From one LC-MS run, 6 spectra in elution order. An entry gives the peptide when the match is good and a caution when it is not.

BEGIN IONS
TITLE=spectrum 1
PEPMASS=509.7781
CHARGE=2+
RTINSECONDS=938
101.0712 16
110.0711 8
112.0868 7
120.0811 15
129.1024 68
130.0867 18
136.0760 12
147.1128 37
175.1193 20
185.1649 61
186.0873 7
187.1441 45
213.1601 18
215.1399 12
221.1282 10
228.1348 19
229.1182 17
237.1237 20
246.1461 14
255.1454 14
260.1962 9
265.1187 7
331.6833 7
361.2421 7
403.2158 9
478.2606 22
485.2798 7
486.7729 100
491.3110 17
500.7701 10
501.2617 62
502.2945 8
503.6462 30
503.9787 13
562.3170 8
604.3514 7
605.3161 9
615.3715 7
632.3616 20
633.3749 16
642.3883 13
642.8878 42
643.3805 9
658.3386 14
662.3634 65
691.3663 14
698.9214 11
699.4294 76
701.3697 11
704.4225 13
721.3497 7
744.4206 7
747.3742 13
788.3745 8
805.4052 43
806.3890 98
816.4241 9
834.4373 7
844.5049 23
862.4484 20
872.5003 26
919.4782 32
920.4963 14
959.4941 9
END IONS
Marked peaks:
  129.1024 y(1)-H2O+
  130.0867 y(1)-NH3+
  147.1128 y(1)+
  185.1649 a(2)+
  213.1601 b(2)+
  361.2421 y(3)+
  500.7701 prec-H2O++
  501.2617 prec-NH3++
  562.3170 y(5)+
  691.3663 y(6)+
  788.3745 y(7)-H2O+
  806.3890 y(7)+
  919.4782 y(8)+
Top candidate: VLDENSLTK
Certainty: high
Could also be: none close
Molecular formula: C43H75N11O17; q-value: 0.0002; Measured neutral mass: 1017.542 Da

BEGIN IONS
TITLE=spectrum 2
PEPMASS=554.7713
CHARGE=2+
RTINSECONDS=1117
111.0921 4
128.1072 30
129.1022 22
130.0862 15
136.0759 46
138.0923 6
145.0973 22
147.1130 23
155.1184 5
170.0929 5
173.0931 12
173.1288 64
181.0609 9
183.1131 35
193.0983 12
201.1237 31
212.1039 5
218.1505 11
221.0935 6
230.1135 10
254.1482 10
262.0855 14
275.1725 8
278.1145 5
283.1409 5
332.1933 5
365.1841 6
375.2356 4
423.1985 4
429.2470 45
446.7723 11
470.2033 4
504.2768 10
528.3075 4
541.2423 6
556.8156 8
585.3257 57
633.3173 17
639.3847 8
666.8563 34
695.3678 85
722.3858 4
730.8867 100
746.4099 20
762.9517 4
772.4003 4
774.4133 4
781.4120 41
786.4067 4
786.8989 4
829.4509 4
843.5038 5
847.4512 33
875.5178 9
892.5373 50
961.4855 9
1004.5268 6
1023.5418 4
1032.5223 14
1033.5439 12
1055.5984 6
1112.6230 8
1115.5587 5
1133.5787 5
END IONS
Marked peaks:
  262.0855 b(2)+
  375.2356 y(3)+
  504.2768 y(4)+
  633.3173 y(5)+
  746.4099 y(6)+
  847.4512 y(7)+
Top candidate: NM(ox)TLEELSR
Certainty: low
Could also be: NM(ox)TIEELSR, low
Measured neutral mass: 1107.528 Da

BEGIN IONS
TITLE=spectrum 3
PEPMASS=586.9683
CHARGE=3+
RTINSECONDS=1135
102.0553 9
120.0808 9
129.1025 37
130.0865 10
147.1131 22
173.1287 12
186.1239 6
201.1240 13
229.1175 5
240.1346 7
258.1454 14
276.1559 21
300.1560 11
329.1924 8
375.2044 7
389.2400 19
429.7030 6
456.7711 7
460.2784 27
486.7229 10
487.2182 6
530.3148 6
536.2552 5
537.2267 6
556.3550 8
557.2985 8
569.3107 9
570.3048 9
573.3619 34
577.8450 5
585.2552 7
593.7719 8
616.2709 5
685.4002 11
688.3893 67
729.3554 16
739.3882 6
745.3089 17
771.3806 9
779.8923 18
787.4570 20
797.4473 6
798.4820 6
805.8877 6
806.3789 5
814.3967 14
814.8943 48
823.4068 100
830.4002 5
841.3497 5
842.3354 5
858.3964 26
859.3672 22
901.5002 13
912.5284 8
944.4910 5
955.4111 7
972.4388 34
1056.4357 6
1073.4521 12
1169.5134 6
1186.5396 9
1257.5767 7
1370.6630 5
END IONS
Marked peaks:
  102.0553 E immonium
  129.1025 y(1)-H2O+
  130.0865 y(1)-NH3+
  147.1131 y(1)+
  173.1287 a(2)+
  201.1240 b(2)+
  229.1175 int DL
  258.1454 y(2)-H2O+
  276.1559 y(2)+
  300.1560 int DLA
  389.2400 y(3)+
  429.7030 b(7)++
  460.2784 y(4)+
  486.7229 b(8)++
  536.2552 b(9)++
  573.3619 y(5)+
  585.2552 b(10)-NH3++
  593.7719 b(10)++
  688.3893 y(6)+
  729.3554 b(6)+
  771.3806 y(13)-NH3++
  779.8923 y(13)++
  787.4570 y(7)+
  814.3967 y(14)-H2O++
  814.8943 y(14)-NH3++
  823.4068 y(14)++
  830.4002 a(7)+
  858.3964 b(7)+
  901.5002 y(8)+
  955.4111 b(8)-NH3+
  972.4388 b(8)+
  1169.5134 b(10)-NH3+
  1186.5396 b(10)+
  1370.6630 b(12)+
Top candidate: ISERENENVDLALEK
Certainty: high
Could also be: none close
Molecular formula: C73H123N21O29; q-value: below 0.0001; Measured neutral mass: 1757.883 Da

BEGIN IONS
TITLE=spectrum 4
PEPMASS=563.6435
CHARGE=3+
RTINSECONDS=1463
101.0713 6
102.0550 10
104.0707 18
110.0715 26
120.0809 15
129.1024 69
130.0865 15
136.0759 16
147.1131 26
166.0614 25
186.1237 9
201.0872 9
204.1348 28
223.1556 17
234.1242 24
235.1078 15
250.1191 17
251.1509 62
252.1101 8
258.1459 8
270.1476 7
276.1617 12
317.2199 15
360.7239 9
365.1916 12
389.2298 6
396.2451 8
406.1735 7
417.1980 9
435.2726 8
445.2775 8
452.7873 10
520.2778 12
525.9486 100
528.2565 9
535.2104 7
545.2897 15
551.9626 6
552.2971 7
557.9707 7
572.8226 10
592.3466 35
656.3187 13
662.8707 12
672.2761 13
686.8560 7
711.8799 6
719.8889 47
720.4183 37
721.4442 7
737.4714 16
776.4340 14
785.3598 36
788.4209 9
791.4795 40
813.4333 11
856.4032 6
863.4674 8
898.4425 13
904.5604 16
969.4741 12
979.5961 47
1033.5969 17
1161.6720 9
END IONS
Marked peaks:
  101.0713 Q immonium
  102.0550 E immonium
  110.0715 H immonium
  120.0809 F immonium
  129.1024 y(1)-H2O+
  130.0865 y(1)-NH3+
  136.0759 Y immonium
  147.1131 y(1)+
  186.1237 y(2)-H2O+
  204.1348 y(2)+
  223.1556 a(2)+
  251.1509 b(2)+
  252.1101 int HN
  317.2199 y(3)+
  360.7239 y(6)++
  365.1916 b(3)+
  396.2451 y(7)++
  406.1735 int NYQ
  445.2775 y(4)+
  452.7873 y(8)++
  525.9486 y(13)+++
  528.2565 b(4)+
  557.9707 prec-NH3+++
  572.8226 y(10)-NH3++
  592.3466 y(5)+
  656.3187 b(5)+
  662.8707 y(11)++
  686.8560 b(11)++
  719.8889 y(12)++
  785.3598 b(6)+
  788.4209 y(13)++
  791.4795 y(7)+
  898.4425 b(7)+
  904.5604 y(8)+
  969.4741 b(8)+
  1033.5969 y(9)+
  1161.6720 y(10)+
Top candidate: LHNYQELAKFQLGK
Certainty: high
Could also be: none close
Molecular formula: C78H121N21O21; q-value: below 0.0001; Measured neutral mass: 1687.909 Da

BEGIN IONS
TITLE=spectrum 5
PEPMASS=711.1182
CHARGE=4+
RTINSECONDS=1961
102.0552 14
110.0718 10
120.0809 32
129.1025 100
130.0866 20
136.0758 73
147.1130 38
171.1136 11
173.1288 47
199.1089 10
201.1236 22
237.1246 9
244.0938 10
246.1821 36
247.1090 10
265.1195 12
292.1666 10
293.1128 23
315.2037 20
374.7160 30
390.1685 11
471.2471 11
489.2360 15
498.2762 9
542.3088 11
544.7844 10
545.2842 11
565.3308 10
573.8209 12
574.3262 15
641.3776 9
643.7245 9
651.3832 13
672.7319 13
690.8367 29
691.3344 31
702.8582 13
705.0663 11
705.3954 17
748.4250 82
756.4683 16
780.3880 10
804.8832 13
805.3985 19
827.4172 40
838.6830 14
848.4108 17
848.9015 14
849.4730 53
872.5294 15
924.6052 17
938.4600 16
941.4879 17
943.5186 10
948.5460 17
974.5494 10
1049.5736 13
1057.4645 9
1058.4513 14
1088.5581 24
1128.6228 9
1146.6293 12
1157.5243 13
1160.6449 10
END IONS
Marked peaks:
  102.0552 E immonium
  110.0718 H immonium
  120.0809 F immonium
  129.1025 y(1)-H2O+
  130.0866 y(1)-NH3+
  136.0758 Y immonium
  147.1130 y(1)+
  171.1136 int PT-CO
  173.1288 int TV-CO
  199.1089 int PT
  201.1236 int TV
  244.0938 int NE
  265.1195 int YE-CO
  293.1128 int YE
  374.7160 y(6)++
  390.1685 int PYE
  471.2471 b(8)++
  489.2360 int PYEV
  542.3088 b(4)+
  544.7844 b(9)++
  545.2842 b(9)++ M+1
  573.8209 y(10)++
  574.3262 y(10)++ M+1
  641.3776 b(5)+
  651.3832 y(5)+
  690.8367 b(11)++
  691.3344 b(11)++ M+1
  748.4250 y(6)+
  804.8832 b(13)++
  848.4108 b(14)++
  849.4730 y(7)+
  938.4600 b(16)-H2O++
  941.4879 b(8)+
  948.5460 y(8)+
  1049.5736 y(9)+
  1088.5581 b(9)+
  1128.6228 y(10)-H2O+
  1146.6293 y(10)+
Top candidate: KHYIVNEGFYEIDSPTVTPYEVLK
Certainty: high
Could also be: none close
Molecular formula: C133H197N29O40; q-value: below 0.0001; Measured neutral mass: 2840.444 Da

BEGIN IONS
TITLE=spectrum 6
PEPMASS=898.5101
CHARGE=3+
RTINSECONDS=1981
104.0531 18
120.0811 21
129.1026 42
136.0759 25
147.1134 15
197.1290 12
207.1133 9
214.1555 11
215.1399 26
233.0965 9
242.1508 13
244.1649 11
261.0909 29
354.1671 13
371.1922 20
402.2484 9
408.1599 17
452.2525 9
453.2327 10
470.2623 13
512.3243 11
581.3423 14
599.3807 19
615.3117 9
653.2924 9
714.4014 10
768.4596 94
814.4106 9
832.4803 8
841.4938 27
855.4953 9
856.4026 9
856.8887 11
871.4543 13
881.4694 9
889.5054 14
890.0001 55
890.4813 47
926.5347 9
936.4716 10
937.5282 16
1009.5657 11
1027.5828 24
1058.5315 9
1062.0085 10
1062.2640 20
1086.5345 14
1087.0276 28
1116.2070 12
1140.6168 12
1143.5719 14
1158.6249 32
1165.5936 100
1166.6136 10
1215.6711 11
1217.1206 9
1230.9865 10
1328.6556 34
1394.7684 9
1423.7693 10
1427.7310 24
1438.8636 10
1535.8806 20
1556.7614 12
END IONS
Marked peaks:
  104.0531 M immonium
  129.1026 y(1)-H2O+
  147.1134 y(1)+
  512.3243 b(5)+
  599.3807 y(5)+
  768.4596 y(14)++
  855.4953 b(8)+
  926.5347 b(9)+
  1009.5657 b(10)-H2O+
  1027.5828 b(10)+
  1140.6168 b(11)-H2O+
  1158.6249 b(11)+
  1438.8636 y(13)+
Top candidate: KGNIVITEATMPPGTTEKLIPILEK
Certainty: fairly high
Could also be: none close
Molecular formula: C121H209N29O37S; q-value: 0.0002; Measured neutral mass: 2692.508 Da
Apparently also in the isolation window: QLEVYPTEANYMLVK (2+), giving b(2)+ 242.1508, b(3)+ 371.1922, b(4)+ 470.2623, y(10)+ 1165.5936, y(11)+ 1328.6556, y(12)+ 1427.7310

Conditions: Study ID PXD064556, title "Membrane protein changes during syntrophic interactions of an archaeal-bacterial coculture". Organisms in this study: Nitratidesulfovibrio vulgaris str. Hildenborough and Methanococcus maripaludis S2. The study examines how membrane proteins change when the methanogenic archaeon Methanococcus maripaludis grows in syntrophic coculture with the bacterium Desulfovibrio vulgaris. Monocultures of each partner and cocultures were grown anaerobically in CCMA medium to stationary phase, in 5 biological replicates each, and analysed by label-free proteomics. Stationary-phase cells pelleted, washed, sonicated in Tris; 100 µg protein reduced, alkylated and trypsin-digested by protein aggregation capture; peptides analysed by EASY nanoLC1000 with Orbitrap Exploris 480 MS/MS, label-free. Experimental condition: treatment: monoculture; material: whole cells; medium: CCMA medium, anaerobic, 37 °C; time: stationary phase. The proteins had been digested by trypsin. Tandem mass spectra were obtained on Orbitrap Exploris 480 by means of HCD fragmentation.